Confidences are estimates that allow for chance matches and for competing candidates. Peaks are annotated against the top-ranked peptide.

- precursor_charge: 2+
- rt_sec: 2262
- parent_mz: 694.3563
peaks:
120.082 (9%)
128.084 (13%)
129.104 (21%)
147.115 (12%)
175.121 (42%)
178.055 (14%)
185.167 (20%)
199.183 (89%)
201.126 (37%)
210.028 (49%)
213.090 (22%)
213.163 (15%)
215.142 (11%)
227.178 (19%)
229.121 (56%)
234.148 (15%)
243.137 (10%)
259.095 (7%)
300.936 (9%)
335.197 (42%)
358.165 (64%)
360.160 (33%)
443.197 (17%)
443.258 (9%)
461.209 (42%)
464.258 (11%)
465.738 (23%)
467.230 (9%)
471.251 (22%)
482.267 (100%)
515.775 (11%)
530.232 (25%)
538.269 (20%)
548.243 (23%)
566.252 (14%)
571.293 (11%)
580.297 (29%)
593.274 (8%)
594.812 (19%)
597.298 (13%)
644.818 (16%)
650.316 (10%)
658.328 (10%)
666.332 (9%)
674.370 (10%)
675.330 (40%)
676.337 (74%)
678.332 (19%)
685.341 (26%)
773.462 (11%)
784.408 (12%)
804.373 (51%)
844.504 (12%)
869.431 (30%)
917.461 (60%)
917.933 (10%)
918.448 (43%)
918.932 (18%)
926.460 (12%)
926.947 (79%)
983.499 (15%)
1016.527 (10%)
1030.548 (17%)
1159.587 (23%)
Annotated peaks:
* 175.121 = y1 +R
* 467.230 = y3 +YE
* 538.269 = y4 +A
* 675.330 = y5 +H
* 804.373 = y6 +E
* 917.461 = y7 +I
* 1030.548 = y8 +I
* 515.775 = y8++
* 1159.587 = y9 +E
* 580.297 = y9++
* 644.818 = y10++ +E
* 229.121 = b2 +VE
* 358.165 = b3 +E
* 471.251 = b4 +I
* 571.293 = y9-H2O++
* 201.126 = a2
* 443.258 = a4
Peptide call: VEEIIEHAYER
Match probability: 0.99
PTMs: none
Intensity explained: 32%
Backbone bonds with an ion: 9 of 10
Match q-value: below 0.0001
Protein match: Ribonuclease R (rnr, A0AB35FX91)
Position in protein: 129-139
Order not shown by the fragments: Y9-E10

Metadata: Recorded for this sample: material: bacterial cells; medium: meat simulation medium; time: exponential growth phase. Protein digestion was performed with trypsin. Tandem mass spectra were obtained on Q Exactive HF-X by means of HCD fragmentation.